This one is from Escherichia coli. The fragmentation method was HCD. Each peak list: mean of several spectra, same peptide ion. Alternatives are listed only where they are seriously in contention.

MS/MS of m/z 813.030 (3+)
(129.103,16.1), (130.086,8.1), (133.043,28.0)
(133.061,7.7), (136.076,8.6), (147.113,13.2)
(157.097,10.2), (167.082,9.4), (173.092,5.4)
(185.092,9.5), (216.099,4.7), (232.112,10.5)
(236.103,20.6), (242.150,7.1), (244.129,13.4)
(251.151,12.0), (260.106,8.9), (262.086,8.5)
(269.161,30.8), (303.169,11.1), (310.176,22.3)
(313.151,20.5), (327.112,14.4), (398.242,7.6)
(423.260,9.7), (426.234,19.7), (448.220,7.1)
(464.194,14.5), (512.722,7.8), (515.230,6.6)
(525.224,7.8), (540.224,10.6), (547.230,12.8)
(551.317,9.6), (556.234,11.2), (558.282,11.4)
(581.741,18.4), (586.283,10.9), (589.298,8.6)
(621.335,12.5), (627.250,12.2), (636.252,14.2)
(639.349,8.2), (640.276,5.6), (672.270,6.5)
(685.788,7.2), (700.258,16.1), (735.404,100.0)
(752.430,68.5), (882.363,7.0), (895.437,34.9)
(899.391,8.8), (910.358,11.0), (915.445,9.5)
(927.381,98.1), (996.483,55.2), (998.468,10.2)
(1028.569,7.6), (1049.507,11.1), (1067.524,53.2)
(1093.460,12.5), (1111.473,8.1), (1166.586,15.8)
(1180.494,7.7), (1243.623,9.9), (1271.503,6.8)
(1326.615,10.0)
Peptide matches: {"LC[Carbamidomethyl]EHC[Carbamidomethyl]LNPSC[Carbamidomethyl]VATC[Carbamidomethyl]PSGAIYK": "99%"}
PTMs: carbamidomethylation on C2, carbamidomethylation on C5, carbamidomethylation on C10 and carbamidomethylation on C14 | Elemental formula: C101H161N29O33S4 | Monoisotopic mass: 2436.0694 Da | Intensity explained: 72% | Cleavages seen: 14 of 20 | From protein: Respiratory nitrate reductase 2 beta chain (narY, P19318) | Location: 182-202 | Species: Escherichia coli | Order not fixed by the main ion series: L1-H4, L6-N7, P15-S16, G17-A18
Fragment ions:
735.404: y7
927.381: b7
996.483: y9
1067.524: y10
895.437: y8
133.043: imm. C(cam)
310.176: y2
313.151: internal-PSGA
426.234: internal-PSGAI
129.103: y1-H2O
700.258: b5
1166.586: y11
464.194: b7++
636.252: b10++
147.113: y1
547.230: b9-H2O++
1093.460: b9-H2O
627.250: b10-H2O++
556.234: b9++
1049.507: y10-H2O
910.358: b7-NH3
540.224: b4
232.112: internal-C[Carbamidomethyl]V-CO
157.097: internal-PS-CO
1326.615: y12
423.260: y3
551.317: y5
185.092: internal-PS
167.082: internal-PS-H2O
260.106: internal-C[Carbamidomethyl]V
899.391: a7
136.076: imm. Y
589.298: internal-PSGAIY
262.086: internal-TC[Carbamidomethyl]
130.086: y1-NH3
1111.473: b9
525.224: internal-HC[Carbamidomethyl]LN
512.722: b8++
685.788: b11++
242.150: internal-GAI
448.220: y8++
1271.503: b10
515.230: internal-PSC[Carbamidomethyl]VA
173.092: internal-AT
216.099: internal-SGA